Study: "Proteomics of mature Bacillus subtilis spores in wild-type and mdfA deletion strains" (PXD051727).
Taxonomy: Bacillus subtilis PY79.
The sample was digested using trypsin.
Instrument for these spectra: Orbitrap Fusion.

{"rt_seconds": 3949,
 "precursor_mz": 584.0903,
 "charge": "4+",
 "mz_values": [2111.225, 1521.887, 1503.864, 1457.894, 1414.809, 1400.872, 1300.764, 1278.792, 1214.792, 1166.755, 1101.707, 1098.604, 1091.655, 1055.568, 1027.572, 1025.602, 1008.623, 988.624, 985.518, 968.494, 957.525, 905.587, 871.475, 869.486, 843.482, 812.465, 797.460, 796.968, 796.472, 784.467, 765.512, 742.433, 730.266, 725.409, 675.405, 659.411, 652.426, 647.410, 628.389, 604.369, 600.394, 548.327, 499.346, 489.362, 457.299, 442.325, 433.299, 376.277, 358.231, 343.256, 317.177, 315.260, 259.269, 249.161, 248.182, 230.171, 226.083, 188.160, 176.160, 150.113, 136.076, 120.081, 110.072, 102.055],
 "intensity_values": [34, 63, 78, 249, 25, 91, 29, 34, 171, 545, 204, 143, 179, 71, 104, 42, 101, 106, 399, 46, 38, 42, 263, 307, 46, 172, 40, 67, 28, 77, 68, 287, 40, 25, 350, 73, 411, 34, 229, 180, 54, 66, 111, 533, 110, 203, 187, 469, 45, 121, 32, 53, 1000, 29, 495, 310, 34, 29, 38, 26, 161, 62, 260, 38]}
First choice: [+229.1629]-QVFAHGWLLM[+15.9949]K[+229.1629]DGK[+229.1629]
Reliability: 0.99
Precursor mass error: -0.6 ppm
Cleavages seen: 11 of 13
Protein's organism: Bacillus subtilis
Observed mass: 2332.332 Da
Order taken from the database: L8-M10
Peak labels: 110.072 is imm. H, 120.081 is imm. F, 230.171 is tag ion, 358.231 is b1, 376.277 is y1, 433.299 is y2, 457.299 is b2, 548.327 is y3, 604.369 is b3, 647.410 is a4, 675.405 is b4, 784.467 is a5, 812.465 is b5, 869.486 is b6, 905.587 is y4, 988.624 is y5-CH4SO, 1027.572 is a7, 1055.568 is b7, 1101.707 is y6-CH4SO, 1214.792 is y7-CH4SO, 1278.792 is y7, 1400.872 is y8-CH4SO, 1457.894 is y9-CH4SO, 1521.887 is y9